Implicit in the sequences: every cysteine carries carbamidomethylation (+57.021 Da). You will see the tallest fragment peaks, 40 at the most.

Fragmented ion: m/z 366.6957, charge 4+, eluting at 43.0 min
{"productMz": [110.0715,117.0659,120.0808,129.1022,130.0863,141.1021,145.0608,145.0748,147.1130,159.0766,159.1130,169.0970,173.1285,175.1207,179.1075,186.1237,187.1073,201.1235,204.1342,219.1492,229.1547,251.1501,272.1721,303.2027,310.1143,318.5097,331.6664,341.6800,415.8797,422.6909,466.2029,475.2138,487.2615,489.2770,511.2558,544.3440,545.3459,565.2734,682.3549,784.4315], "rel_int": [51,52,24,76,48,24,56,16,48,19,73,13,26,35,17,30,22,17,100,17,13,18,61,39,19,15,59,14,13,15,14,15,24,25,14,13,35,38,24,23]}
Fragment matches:
- Imm-H, 110.0715
- y1-H2O, 129.1022
- y1-NH3, 130.0863
- y1, 147.1130
- a2, 173.1285
- y2-H2O, 186.1237
- y2-NH3, 187.1073
- b2, 201.1235
- y2, 204.1342
- y3, 303.2027
- int(GDH), 310.1143
- b7-H2O 2+, 331.6664
- y8, 784.4315
Hits: {"LSGGDHIHSGTVVGK": "90%"}
Theoretical neutral mass: 1462.7528 Da
Matched intensity: 44%
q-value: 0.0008
Taxon: Physcomitrium patens
Order not fixed by the main ion series: L1-S2, G3-I7, H8-V12

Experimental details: The sample comes from Physcomitrium patens. Conditions of this sample: material: protonema; treatment: low light; mixed genotypes: wild type background (plastid roGFP2 sensor line) and gr1 knockout. The proteins were cleaved with trypsin. The instrument in this experiment was Q Exactive; ions were fragmented by HCD.